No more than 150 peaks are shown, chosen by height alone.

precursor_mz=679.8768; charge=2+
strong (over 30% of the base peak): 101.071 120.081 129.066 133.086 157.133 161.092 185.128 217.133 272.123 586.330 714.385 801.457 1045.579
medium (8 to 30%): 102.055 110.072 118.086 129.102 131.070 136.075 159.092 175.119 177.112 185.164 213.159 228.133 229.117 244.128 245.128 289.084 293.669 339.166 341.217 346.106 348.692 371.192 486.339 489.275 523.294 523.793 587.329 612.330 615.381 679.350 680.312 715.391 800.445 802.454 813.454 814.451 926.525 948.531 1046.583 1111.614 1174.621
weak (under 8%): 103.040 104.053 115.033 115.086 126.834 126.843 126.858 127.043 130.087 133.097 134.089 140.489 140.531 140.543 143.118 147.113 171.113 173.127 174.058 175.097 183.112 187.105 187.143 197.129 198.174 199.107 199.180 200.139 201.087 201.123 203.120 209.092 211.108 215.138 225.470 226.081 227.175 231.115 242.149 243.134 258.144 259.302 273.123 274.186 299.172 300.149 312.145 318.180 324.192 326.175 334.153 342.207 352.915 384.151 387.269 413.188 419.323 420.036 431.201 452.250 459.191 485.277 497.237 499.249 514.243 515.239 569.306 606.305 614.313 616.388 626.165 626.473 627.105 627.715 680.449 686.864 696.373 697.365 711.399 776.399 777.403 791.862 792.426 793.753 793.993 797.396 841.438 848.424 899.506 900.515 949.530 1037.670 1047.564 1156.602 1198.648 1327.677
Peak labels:
  102.055 Imm-E
  120.081 Imm-F
  157.133 a(2)
  159.092 Imm-W
  175.119 y(1)
  185.128 b(2)
  274.186 y(2)
  387.269 y(3)
  486.339 y(4)
  523.294 y(8)++
  523.793 y(8)++ isotope
  615.381 y(5)
  616.388 y(5) isotope
  801.457 y(6)
  802.454 y(6) isotope
  948.531 y(7)
  949.530 y(7) isotope
  1045.579 y(8)
  1046.583 y(8) isotope
  1156.602 y(9)-H2O
  1174.621 y(9)
Peptide: ALEPFWEVLVR
Assignment confidence: 99%
Matched intensity: 30%; Bond coverage: 9 of 10; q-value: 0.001; From protein: Protein deacetylase HDAC6 (HDAC6, Q9UBN7); Protein positions: 430-440; Measured neutral mass: 1357.739 Da; Peptide ends: one end was not made by the enzyme; Order not shown by the fragments: A1-L2

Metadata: Origin (species): Homo sapiens. Recorded for this sample: strain: HEK293; material: cell lysate; extract: GFP-Trap affinity pull-down. Cleaved with trypsin. Instrument = Q Exactive HF-X; fragmentation = HCD.